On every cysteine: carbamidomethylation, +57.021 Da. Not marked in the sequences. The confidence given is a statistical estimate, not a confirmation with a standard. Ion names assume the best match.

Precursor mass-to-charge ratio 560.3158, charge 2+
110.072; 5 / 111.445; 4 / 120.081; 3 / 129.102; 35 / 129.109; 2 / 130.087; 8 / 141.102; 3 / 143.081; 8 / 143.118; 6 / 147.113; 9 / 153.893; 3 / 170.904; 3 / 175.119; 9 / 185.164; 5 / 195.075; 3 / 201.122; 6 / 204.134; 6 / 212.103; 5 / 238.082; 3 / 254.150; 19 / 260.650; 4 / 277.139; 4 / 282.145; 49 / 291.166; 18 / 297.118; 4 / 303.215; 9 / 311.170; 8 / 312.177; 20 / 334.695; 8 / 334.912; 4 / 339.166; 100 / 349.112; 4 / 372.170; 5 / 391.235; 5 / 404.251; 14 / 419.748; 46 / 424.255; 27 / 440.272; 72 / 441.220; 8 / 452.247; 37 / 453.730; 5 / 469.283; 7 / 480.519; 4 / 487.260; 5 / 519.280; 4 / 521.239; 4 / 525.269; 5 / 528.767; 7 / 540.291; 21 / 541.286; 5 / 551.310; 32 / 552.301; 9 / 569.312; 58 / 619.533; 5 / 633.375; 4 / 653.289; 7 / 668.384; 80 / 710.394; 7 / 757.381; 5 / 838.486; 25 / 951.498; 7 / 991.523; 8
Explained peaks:
110.072 → Imm-H
129.102 → y1-18
130.087 → y1-17
147.113 → y1
254.150 → a3
282.145 → b3
303.215 → y2
311.170 → a4
334.695 → y5(2+)
339.166 → b4
391.235 → y6(2+)
419.748 → y7(2+)
424.255 → a5
440.272 → y3
452.247 → b5
469.283 → y8(2+)
487.260 → b9(2+)
551.310 → b6
569.312 → y4
668.384 → y5
838.486 → y7
Possible peptides:
1. [-17.0265]-QAVGLVEHRK (confidence 99%)
Chemical formula: C49H82N16O14
Calculated mass: 1118.6196 Da
Mass error: -2.3 ppm
Matched intensity: 71%
Bond coverage: 8 of 9
Taxon: Homo sapiens
Order not shown by the fragments: Q1-A2

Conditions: Biological source: Homo sapiens. The proteins underwent trypsin digestion. Fragmentation | HCD.